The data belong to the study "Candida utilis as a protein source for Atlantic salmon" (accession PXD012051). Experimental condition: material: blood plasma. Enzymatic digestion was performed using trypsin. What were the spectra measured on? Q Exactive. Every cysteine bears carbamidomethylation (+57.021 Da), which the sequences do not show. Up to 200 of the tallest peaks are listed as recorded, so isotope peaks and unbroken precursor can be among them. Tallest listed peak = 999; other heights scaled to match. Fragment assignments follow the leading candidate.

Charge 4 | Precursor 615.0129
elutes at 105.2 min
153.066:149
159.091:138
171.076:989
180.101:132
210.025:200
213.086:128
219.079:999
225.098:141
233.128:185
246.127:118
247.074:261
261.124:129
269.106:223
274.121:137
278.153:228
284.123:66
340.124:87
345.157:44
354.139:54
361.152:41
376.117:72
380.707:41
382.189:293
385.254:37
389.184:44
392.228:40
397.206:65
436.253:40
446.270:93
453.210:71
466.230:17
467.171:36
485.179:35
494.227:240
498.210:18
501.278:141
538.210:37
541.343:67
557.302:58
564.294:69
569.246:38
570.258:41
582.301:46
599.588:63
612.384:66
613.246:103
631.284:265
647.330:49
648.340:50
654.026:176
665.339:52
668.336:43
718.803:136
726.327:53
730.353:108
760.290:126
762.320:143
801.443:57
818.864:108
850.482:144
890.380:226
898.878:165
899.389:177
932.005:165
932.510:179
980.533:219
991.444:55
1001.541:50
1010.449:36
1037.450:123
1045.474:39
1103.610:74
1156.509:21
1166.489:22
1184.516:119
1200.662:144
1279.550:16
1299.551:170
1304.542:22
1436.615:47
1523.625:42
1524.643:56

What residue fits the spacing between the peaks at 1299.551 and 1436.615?
The gap amounts to 137.064; the matching residue is histidine (H) at residue mass 137.059.

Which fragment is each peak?
a(2) 219.079 | b(2) 247.074 | y(2)-NH3 261.124 | y(2) 278.153 | int SHD 340.124 | int ALC 345.157 | int HSE 354.139 | int CLS 361.152 | b(3) 376.117 | y(3)-H2O 389.184 | int LSHD 453.210 | int HSEM 485.179 | y(4) 494.227 | int CLSH 498.210 | y(14)^3+ 599.588 | y(5) 631.284 | y(11)^2+ 718.803 | y(6) 730.353 | y(12)^2+ 762.320 | y(13)^2+ 818.864 | y(7) 890.380 | y(14)^2+ 898.878 | y(8) 1037.450 | y(9) 1184.516 | y(10) 1299.551 | y(11) 1436.615 | y(12) 1523.625

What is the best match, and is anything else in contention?
1. DMETALCLSHDFFCVHSEMK - near certain, 99%

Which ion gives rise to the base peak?
m/z 219.079 is due to a(2), that is, the first 2 residues (DM), charge 1+, minus CO.

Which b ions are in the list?
b2 and b3.

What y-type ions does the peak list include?
y2, y4, y5, y6, y7, y8, y9, y10, y11, y12, y13 and y14.

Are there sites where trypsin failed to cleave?
The peptide contains none.